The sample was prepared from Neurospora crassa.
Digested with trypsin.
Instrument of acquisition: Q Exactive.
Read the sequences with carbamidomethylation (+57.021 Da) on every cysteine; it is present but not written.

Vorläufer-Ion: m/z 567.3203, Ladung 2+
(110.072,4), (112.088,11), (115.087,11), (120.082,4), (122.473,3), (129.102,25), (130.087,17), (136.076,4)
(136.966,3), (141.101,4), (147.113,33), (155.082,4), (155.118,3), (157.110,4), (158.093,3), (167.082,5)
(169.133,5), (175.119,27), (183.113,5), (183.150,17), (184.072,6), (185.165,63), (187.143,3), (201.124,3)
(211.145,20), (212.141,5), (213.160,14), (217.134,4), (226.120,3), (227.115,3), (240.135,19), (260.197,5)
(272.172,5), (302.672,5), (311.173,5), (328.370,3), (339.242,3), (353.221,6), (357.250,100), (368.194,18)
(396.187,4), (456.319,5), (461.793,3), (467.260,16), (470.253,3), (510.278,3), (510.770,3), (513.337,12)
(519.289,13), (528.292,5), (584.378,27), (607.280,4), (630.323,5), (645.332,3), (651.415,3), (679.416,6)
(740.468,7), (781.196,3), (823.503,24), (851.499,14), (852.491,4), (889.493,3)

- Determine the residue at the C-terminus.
  Lysine, i.e. K.

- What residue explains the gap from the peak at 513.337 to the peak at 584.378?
  The spacing comes out at 71.041. That corresponds to alanine (A), residue mass 71.037.

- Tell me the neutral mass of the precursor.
  1132.626 Da, i.e. (m/z − 1.00728) × 2.

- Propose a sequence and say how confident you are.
  * IVT[Phospho]GVAGVPLK | almost certain

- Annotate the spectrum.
  129.102 = y1-H2O+, 130.087 = y1-NH3+, 147.113 = y1+, 183.150 = int PL-CO, 185.165 = a2+, 211.145 = int PL, 213.160 = b2+, 260.197 = y2+, 339.242 = y3-H2O+, 353.221 = b4-H3PO4+, 357.250 = y3+, 456.319 = y4+, 461.793 = y10-H3PO4++, 513.337 = y5+, 584.378 = y6+, 679.416 = b8-H3PO4+, 740.468 = y8+, 823.503 = y9-H3PO4+

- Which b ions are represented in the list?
  b2.